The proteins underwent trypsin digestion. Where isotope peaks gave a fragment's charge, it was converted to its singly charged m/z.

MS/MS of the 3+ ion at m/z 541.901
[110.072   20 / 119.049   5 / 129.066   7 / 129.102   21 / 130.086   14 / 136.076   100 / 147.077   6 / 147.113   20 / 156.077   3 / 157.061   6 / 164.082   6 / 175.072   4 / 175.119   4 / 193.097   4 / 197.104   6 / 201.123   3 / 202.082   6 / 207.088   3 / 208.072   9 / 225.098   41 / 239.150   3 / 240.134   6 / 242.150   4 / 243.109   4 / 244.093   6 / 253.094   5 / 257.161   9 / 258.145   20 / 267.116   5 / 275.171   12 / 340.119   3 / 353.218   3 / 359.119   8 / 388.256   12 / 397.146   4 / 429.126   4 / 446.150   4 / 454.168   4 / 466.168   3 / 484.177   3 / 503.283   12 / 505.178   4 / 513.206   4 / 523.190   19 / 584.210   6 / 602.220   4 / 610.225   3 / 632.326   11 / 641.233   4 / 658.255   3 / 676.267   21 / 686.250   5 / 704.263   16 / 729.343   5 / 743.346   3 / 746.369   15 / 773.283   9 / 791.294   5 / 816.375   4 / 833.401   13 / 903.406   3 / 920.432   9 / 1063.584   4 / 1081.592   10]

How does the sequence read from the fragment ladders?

Precursor m/z 541.901 at 3+ works out to 1622.681 Da neutral mass.

y-ion series, C-terminus onward, starting at 19.018 (water plus a proton):
y1 147.113: +128.095 = K
y2 275.171: +128.058 = Q
y3 388.256: +113.085 = L/I
y4 503.283: +115.027 = D
y5 632.326: +129.043 = E
y6 746.369: +114.043 = N
y7 833.401: +87.032 = S
y8 920.432: +87.031 = S
Delta (MH+ - last y): 703.26 = a stretch that the mass alone does not identify

b series, N-terminal residue first, counted from a proton (1.007):
b2 225.098: +224.091 = a gap that fits H + S (order open)
b4 397.146: +172.048 = a gap that fits D + G (order open)
b5 484.177: +87.031 = S
b7 704.263: +220.086 = a gap that fits G + Y (order open)
b8 791.294: +87.031 = S

So far the sequence reads [224.091][172.048]S[220.086]SSNEDLQK, with masses in place of the unread parts. I and L are not distinguished.

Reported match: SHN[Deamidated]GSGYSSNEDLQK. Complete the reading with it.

- SH: calculated 224.091, observed 224.091
- N[Deamidated]G: calculated 172.048, observed 172.048
- GY: calculated 220.085, observed 220.086
Calculated mass 1622.681 Da; observed 1622.681 Da.

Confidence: 0.98
Marked peaks:
147.113: y1 +K
275.171: y2 +Q
388.256: y3 +L
503.283: y4 +D
632.326: y5 +E
746.369: y6 +N
833.401: y7 +S
920.432: y8 +S
225.098: b2 +SH
397.146: b4 +N[Deamidated]G
484.177: b5 +S
704.263: b7 +GY
791.294: b8 +S
129.102: y1-H2O
130.086: y1-NH3
257.161: y2-H2O
258.145: y2-NH3
729.343: y6-NH3
816.375: y7-NH3
903.406: y8-NH3
207.088: b2-H2O
466.168: b5-H2O
523.190: b6-H2O
686.250: b7-H2O
773.283: b8-H2O
197.104: a2
676.267: a7
147.077: int SS-CO
157.061: int SS-H2O
175.072: int SS
202.082: int SN
242.150: int LQ
244.093: int NE
253.094: int HN[Deamidated]
359.119: int NED
446.150: int SNED
110.072: imm H
136.076: imm Y